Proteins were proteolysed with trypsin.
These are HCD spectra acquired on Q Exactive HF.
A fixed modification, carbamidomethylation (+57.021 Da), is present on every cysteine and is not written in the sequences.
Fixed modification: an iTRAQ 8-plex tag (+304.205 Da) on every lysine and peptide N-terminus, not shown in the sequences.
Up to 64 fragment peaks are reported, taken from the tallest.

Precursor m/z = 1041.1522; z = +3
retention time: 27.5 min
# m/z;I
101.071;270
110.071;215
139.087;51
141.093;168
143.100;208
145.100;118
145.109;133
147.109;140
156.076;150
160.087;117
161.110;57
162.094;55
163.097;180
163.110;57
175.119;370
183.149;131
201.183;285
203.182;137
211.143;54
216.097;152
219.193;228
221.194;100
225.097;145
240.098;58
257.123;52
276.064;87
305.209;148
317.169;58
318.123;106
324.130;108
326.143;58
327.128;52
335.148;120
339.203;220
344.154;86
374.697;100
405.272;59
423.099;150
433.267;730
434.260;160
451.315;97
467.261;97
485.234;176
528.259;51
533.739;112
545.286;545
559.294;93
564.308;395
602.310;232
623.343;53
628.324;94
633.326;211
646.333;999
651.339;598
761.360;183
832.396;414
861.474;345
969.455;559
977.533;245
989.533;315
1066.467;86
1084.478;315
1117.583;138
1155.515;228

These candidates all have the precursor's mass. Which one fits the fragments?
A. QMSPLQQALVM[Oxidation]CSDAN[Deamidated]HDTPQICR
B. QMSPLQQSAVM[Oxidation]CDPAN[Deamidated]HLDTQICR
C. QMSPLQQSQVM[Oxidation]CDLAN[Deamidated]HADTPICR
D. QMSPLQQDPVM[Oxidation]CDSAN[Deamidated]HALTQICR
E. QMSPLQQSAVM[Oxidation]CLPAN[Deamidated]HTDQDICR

C, that is, QMSPLQQSQVM[Oxidation]CDLAN[Deamidated]HADTPICR. Ion types: b and y; matched: 8 for A, 8 for B, 16 for C, 8 for D and 8 for E.

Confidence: firm
Fragment annotation:
y5 646.333
b1 433.267
b3 651.339
y8 969.455
y4 545.286
y7 832.396
b2 564.308
y1 175.119
b5 861.474
y9 1084.478
b6 989.533
Q immonium 101.071
y10 1155.515
int. PLQ 339.203
H immonium 110.071
b3-H2O 633.326
y6 761.360
y8^2+ 485.234
int. QS 216.097
int. M[Oxidation]CD 423.099
intact tag 305.209
b7 1117.583
int. PL-CO 183.149
y2 335.148
y9-H2O^2+ 533.739
int. AN[Deamidated]H 324.130
y2-NH3 318.123
int. PLQQ 467.261
y5-H2O 628.324
int. CD 276.064
int. QQS 344.154
y9-H2O 1066.467
a1 405.272
int. QQS-H2O 326.143
int. PL 211.143
a3 623.343
int. QQ 257.123
y4-NH3 528.259